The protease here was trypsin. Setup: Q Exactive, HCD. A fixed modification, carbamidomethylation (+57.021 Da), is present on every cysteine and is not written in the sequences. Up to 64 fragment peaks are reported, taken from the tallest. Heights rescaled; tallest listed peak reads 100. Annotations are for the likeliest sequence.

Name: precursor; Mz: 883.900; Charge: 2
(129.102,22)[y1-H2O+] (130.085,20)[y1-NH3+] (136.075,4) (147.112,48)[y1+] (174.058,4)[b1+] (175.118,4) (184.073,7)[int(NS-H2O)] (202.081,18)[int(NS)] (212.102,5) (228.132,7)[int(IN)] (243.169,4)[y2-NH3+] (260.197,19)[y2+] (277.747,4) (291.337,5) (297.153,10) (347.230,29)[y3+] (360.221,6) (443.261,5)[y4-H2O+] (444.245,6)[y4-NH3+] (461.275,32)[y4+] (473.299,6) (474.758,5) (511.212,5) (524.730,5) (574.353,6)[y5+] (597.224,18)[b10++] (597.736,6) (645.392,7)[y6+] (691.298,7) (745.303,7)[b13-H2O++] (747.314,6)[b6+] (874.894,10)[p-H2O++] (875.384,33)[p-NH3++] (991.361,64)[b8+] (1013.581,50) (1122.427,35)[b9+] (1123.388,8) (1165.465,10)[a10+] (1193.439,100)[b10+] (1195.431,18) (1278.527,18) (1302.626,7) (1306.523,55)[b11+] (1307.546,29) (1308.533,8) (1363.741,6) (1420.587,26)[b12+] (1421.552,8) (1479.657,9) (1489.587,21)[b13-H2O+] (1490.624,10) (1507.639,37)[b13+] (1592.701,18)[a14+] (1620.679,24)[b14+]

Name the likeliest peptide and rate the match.
[Acetyl]-MNSESREDMAINSIK
Reliability: 99%

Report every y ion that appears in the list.
y1, y2, y3, y4, y5 and y6.